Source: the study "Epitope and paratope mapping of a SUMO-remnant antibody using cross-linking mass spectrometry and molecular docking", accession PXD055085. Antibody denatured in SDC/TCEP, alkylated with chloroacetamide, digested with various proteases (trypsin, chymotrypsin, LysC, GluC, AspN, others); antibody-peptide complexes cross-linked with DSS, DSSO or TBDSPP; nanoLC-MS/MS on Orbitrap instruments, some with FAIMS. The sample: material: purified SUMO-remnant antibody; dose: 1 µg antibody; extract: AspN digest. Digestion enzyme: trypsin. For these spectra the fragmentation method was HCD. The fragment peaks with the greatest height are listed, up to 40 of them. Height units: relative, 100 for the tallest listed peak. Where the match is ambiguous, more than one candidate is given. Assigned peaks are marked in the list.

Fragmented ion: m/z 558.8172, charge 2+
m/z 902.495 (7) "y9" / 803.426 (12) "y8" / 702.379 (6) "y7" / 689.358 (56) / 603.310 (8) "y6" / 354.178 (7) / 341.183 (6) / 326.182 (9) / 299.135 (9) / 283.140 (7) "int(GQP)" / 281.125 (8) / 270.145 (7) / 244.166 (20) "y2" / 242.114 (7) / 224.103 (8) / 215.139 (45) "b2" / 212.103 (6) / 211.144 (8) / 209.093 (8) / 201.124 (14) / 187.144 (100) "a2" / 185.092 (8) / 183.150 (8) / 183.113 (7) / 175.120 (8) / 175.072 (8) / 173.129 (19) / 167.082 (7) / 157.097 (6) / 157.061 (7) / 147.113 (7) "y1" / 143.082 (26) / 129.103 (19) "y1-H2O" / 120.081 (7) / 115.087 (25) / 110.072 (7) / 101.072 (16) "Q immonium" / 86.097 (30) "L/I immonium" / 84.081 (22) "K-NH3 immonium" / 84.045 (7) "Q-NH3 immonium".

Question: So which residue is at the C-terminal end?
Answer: K (lysine).

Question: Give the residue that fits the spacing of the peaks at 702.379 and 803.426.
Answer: The step is 101.047; threonine (T) has residue mass 101.048 and matches it.

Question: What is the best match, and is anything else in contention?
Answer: TLVTVSSGQPK (confidence 99%)

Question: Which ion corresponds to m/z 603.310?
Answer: Peak m/z 603.310 -> y6: the last 6 residues (SSGQPK), charge 1+.